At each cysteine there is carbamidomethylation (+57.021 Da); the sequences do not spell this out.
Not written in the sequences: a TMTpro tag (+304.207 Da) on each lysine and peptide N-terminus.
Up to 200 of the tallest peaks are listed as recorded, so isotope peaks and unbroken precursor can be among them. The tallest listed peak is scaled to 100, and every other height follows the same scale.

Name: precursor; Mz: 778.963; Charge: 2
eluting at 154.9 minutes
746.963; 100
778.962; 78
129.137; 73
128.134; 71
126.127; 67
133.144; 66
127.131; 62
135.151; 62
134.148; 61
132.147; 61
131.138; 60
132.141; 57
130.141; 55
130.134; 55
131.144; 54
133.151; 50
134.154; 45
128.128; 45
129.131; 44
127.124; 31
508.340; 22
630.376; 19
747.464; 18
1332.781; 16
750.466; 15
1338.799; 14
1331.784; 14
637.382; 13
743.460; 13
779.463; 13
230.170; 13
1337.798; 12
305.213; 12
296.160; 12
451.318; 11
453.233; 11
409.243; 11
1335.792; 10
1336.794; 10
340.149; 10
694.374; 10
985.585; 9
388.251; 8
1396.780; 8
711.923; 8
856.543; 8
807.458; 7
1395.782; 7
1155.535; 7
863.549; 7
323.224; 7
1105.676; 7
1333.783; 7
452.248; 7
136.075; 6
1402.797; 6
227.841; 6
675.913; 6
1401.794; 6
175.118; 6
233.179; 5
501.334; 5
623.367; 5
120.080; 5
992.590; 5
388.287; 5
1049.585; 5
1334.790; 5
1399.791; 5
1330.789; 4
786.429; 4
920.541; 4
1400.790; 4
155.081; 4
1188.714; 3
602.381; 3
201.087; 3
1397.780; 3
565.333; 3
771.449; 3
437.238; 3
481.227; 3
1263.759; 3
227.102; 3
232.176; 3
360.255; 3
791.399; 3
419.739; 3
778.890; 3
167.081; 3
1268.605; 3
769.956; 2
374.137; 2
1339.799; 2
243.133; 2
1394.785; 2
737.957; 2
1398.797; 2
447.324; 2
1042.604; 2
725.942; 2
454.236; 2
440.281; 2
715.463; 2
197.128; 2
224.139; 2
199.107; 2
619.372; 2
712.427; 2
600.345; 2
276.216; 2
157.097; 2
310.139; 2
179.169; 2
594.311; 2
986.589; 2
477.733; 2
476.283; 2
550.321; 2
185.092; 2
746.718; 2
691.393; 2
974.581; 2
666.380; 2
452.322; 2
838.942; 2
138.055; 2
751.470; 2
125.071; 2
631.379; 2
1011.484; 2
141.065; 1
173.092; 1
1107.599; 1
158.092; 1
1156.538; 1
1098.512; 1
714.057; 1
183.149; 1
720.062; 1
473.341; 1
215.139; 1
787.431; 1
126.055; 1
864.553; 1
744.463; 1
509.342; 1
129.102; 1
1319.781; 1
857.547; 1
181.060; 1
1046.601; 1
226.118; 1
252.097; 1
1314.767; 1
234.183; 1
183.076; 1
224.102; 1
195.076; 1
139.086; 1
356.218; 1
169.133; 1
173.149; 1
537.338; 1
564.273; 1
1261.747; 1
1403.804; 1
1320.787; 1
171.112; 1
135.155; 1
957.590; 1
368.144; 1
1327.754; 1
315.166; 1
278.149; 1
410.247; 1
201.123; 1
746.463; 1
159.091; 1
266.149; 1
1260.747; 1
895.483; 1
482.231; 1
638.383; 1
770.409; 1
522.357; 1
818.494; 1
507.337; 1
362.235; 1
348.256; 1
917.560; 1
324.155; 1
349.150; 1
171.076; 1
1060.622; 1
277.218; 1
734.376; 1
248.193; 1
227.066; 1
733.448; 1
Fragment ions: 451.32 -> y1, 508.34 -> y2, 637.38 -> y3, 750.47 -> y4, 863.55 -> y5, 992.59 -> y6, 1105.68 -> y7, 452.25 -> b1, 565.33 -> b2, 694.37 -> b3, 807.46 -> b4, 920.54 -> b5, 1049.59 -> b6, 619.37 -> y3-H2O, 974.58 -> y6-H2O, 501.33 -> b2-CH4SO, 630.38 -> b3-CH4SO, 743.46 -> b4-CH4SO, 856.54 -> b5-CH4SO, 985.59 -> b6-CH4SO, 1042.60 -> b7-CH4SO, 537.34 -> a2, 666.38 -> a3, 779.46 -> a4, 746.96 -> parent-CH4SO^2+, 769.96 -> parent-H2O^2+, 778.96 -> parent^2+, 305.21 -> intact tag, 126.13 -> reporter, 127.12 -> reporter, 127.13 -> reporter, 128.13 -> reporter, 128.13 -> reporter, 129.13 -> reporter, 129.14 -> reporter, 130.13 -> reporter, 130.14 -> reporter, 131.14 -> reporter, 131.14 -> reporter, 132.14 -> reporter, 132.15 -> reporter, 133.14 -> reporter, 133.15 -> reporter, 134.15 -> reporter, 134.15 -> reporter, 135.15 -> reporter, 135.16 -> reporter, 452.32 -> y1 isotope, 509.34 -> y2 isotope, 631.38 -> b3-CH4SO isotope, 638.38 -> y3 isotope, 744.46 -> b4-CH4SO isotope, 747.46 -> parent-CH4SO^2+ isotope, 751.47 -> y4 isotope, 857.55 -> b5-CH4SO isotope, 864.55 -> y5 isotope, 986.59 -> b6-CH4SO isotope
Rank 1: M(+15.99)LEILEGK (99%)
Elemental formula: C57[13C]14H123N11[15N]4O20S
Intensity explained: 76%
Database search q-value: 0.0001
Taxon: Homo sapiens
Neutral mass: 1555.911 Da

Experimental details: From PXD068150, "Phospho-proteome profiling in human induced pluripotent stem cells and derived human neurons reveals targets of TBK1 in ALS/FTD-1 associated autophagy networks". Organism: Homo sapiens. Experimental condition: method: TMTpro 18-plex, Orbitrap HCD MS2. The sample was digested using trypsin. Note that fragmentation was by HCD.